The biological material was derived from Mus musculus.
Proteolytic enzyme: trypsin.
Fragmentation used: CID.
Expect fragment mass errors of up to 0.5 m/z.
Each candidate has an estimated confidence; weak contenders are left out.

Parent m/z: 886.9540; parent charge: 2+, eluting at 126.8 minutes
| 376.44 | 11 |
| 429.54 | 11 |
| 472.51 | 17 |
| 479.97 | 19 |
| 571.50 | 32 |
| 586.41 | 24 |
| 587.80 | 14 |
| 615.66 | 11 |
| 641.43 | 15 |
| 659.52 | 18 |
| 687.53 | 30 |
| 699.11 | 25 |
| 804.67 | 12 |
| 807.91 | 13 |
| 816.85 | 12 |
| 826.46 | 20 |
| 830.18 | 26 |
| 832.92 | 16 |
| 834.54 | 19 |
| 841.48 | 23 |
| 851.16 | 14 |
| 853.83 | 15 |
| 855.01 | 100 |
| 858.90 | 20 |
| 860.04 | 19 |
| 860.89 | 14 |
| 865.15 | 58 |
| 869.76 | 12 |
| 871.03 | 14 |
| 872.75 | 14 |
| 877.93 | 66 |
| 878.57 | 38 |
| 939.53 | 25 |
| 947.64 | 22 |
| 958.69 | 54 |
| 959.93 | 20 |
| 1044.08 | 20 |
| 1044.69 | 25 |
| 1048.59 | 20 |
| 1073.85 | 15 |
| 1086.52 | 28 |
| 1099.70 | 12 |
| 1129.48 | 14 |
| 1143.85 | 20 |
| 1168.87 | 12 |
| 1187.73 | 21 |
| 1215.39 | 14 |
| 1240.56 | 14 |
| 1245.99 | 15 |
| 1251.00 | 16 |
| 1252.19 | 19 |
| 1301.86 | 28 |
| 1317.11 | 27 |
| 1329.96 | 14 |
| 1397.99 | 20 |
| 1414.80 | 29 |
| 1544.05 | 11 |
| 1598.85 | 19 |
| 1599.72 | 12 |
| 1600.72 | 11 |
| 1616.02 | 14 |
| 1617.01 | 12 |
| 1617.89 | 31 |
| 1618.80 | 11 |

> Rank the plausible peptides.
(tmt)-EINTFLTSGNYER [99%]

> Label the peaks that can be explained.
y7 = 826.46; y8 = 939.53; y9 = 1086.52; y10 = 1187.73; y12 = 1414.80; b2 = 472.51; b3 = 586.41; b4 = 687.53; b5 = 834.54; b6 = 947.64; b7 = 1048.59; b12 = 1598.85; a4 = 659.52; precursor-H2O++ = 877.93; b12 13C = 1599.72